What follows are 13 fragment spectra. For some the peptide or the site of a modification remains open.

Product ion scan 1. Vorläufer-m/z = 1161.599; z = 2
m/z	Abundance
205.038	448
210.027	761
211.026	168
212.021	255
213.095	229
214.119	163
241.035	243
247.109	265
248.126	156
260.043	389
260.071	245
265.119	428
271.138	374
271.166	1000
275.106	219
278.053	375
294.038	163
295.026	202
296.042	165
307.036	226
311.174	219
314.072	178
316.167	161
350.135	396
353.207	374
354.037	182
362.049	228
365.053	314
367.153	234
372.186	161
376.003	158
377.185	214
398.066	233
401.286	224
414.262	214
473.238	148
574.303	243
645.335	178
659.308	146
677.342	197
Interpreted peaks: b3 +EYG 350.135, b2-H2O 275.106, b6-NH3 659.308, a2 265.119
Peptide call: EYGVNITFSVETEPLGTAGPLK (60%)

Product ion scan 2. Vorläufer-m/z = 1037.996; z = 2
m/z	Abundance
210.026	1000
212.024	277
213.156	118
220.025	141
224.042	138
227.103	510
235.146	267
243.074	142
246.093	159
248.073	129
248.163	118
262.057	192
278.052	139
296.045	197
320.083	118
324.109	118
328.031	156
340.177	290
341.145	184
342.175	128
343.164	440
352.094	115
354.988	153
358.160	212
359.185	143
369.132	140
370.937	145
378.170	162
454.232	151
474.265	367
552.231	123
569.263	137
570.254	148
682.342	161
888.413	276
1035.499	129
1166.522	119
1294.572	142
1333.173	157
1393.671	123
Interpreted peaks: y4 474.265, y9 888.413, y10 +F 1035.499, y11 +M 1166.522, y12 +Q 1294.572, y13 +V 1393.671, b3 +VEN 343.164, b5 +PE 569.263, b6 +I 682.342, b5-NH3 552.231, internal ENP 341.145, internal NPEI 454.232
Peptide call: VENPEIVQMFGGNADGLER (90%)
Elemental formula: C88H139N25O31S; From protein: 1,3-beta-glucan synthase component GSC2 (GSC2, P40989)

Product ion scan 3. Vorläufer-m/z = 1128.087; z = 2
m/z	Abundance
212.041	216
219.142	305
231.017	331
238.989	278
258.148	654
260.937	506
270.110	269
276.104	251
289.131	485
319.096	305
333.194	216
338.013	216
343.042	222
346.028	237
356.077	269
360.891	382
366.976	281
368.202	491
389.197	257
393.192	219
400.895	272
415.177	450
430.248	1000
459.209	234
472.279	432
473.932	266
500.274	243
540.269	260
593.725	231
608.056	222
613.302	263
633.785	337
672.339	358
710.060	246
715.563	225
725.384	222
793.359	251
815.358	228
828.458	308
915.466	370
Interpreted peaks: y2 +WK 333.194, y3 +P 430.248, y7 828.458, b3 +GLS 258.148, b5 +LE 500.274, a5 472.279
Peptide call: GLSLEEIQELWEEGVLPWK (90%)
Elemental formula: C105H159N23O32; From protein: Galactose transporter (GAL2, P13181)

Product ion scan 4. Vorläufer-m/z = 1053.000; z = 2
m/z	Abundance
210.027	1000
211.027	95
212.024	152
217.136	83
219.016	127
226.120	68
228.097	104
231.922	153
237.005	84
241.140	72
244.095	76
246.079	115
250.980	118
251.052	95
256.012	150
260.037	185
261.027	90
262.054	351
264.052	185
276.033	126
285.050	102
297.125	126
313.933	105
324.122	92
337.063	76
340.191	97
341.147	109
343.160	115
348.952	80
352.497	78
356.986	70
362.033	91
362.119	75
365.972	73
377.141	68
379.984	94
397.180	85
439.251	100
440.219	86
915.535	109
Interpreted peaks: b3 +VEN 343.160, b4 +P 440.219
Peptide call: VENPEIVQM(+15.99)FGGNAEGLER (60%)

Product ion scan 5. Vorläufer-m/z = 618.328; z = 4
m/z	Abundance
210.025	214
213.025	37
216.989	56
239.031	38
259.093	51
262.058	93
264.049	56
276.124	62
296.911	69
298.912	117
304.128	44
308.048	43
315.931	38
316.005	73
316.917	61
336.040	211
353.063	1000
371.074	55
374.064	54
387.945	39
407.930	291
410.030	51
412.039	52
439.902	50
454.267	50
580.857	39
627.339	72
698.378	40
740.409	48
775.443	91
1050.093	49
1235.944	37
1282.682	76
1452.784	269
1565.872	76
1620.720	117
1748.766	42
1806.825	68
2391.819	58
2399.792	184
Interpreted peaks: y7 775.443, y11 1282.682, y12 2+ +I 698.378, y13 +G 1452.784, y14 +L 1565.872
Peptide call: SVLAEFEELGIEQIHPYTPGLK (60%)

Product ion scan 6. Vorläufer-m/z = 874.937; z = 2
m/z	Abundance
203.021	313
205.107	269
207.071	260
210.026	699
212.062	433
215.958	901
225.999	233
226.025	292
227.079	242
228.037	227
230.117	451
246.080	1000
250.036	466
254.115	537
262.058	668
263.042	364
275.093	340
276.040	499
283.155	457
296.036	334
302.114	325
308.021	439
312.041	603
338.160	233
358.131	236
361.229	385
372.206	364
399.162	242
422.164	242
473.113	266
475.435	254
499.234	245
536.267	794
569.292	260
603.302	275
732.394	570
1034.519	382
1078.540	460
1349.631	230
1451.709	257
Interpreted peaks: y5 536.267, y7 +PV 732.394, y11 1078.540
Peptide call: NALPSSTSTSAPVSSTNK (60%)

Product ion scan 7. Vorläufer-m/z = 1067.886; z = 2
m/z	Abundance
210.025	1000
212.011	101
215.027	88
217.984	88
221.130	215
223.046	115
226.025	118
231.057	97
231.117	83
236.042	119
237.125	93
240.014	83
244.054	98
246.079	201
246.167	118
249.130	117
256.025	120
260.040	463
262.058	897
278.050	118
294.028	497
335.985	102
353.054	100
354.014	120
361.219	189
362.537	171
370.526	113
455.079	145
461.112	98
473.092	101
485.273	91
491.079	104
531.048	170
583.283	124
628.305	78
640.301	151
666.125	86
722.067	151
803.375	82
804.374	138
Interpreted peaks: y5 583.283, y6 +G 640.301, y7 +Y 803.375, a2 237.125
Peptide call: YTFDDDDDDDDYGTGYSR (60%)

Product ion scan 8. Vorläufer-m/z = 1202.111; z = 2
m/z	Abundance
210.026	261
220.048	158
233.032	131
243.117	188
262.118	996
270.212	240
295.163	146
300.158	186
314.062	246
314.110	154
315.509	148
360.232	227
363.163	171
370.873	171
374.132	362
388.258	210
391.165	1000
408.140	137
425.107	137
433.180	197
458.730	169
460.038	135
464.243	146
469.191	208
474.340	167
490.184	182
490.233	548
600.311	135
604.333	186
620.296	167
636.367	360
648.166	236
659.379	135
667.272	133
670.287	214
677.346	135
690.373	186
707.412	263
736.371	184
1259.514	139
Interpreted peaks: y3 +QLK 388.258, y5 +FT 636.367, y6 +A 707.412, b2 +NF 262.118, b3 +E 391.165, b4 +V 490.233, b3-NH3 374.132, a3 363.163, internal VLF 360.232, internal DEY 408.140
Peptide call: NFEVLFLTDPIDEYAFTQLK (90%)
Elemental formula: C114H167N23O34

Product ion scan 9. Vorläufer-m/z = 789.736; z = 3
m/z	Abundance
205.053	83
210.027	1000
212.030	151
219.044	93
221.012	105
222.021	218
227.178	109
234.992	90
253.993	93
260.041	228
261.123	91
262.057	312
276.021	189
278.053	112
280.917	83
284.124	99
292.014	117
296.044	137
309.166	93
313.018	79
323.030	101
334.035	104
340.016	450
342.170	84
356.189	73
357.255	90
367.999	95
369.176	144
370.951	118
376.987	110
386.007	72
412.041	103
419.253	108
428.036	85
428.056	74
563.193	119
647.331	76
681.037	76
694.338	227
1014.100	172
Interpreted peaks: y6 694.338
Peptide call: KGTVSDDISSLLQESLGSMPFR (60%)

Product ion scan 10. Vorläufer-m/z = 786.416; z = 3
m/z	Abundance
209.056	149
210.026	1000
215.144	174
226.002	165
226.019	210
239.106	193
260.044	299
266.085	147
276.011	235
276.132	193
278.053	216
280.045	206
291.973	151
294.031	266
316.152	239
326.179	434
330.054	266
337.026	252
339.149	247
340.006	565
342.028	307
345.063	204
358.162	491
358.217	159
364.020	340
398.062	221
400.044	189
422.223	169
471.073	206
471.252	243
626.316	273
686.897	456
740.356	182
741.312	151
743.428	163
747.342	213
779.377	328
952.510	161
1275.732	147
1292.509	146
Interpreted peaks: y4 422.223, y6 +GF 626.316, y7 +N 740.356, y9 +VL 952.510, y12 +PLL 1275.732, y13 2+ +P 686.897, b7-NH3 741.312
Peptide call: SLNNDDVLNPPLLVLNGFSTSK (90%)
Elemental formula: C104H169N27O35

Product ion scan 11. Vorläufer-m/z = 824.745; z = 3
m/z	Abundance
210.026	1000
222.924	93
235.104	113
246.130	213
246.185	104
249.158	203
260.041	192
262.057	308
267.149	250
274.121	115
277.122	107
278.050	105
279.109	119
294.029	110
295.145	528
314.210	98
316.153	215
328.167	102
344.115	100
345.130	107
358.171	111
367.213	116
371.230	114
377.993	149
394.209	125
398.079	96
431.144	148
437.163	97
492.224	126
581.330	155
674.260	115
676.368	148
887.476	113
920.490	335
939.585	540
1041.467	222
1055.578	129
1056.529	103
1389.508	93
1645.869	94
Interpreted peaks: y2 +VK 246.185, y9 939.585, a2 249.158
Peptide call: YLENSDFVSYADEPLEAVAIVK (60%)

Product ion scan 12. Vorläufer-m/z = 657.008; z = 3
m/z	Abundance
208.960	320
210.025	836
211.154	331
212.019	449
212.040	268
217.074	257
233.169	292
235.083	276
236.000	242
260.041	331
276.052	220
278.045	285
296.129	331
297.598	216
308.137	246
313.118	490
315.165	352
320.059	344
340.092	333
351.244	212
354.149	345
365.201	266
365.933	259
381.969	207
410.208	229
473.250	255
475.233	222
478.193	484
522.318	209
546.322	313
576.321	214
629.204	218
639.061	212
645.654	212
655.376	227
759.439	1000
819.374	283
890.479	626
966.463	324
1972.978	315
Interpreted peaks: y6 546.322, y9 +GGV 759.439, y10 +M 890.479, b4 478.193, b7 +LID 819.374, b8 +F 966.463, b3-H2O 313.118, internal GVSA 315.165
Peptide call: ESNFLIDFLMGGVSAAVAK (90%)
Elemental formula: C89H141N21O27S; From protein: ADP,ATP carrier protein 2 (PET9, P18239)

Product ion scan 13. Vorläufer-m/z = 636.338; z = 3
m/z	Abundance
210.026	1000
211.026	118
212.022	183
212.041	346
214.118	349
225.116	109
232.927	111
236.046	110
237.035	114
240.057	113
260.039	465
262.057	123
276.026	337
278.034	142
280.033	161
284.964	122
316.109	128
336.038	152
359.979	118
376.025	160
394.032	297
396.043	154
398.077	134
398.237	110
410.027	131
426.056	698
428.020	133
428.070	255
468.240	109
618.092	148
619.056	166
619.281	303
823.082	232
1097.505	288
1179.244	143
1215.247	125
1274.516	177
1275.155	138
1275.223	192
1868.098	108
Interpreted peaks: y5 619.281, y9 1097.505, b2 +VN 214.118, b4 +LA 398.237
Peptide call: VNLAVITVPAYFNDSQR (90%)
Elemental formula: C86H135N23O26; From protein: Iron-sulfur cluster biogenesis chaperone, mitochondrial (SSQ1, Q05931)

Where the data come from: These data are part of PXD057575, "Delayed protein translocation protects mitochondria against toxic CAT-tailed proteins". The sample is from Saccharomyces cerevisiae. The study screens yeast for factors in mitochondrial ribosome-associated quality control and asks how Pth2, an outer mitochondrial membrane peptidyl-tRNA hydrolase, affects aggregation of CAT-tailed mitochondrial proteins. Cleavage enzyme: trypsin. Acquired on impact II. Charge deconvolution was applied to those fragments whose charge was readable.